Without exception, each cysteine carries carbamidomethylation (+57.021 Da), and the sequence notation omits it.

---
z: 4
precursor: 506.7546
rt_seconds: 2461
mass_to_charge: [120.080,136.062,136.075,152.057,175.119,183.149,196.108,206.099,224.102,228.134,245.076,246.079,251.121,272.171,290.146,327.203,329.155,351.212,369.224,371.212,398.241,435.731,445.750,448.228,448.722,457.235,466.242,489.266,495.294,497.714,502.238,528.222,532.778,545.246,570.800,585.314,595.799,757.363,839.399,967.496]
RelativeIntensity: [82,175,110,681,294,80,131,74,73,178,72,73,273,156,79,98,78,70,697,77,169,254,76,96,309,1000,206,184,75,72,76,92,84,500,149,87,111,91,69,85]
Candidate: unidentified

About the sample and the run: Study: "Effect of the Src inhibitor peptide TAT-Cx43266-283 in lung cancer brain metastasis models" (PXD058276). Material from Mus musculus was analysed. enzyme=trypsin. Data acquired on Q Exactive.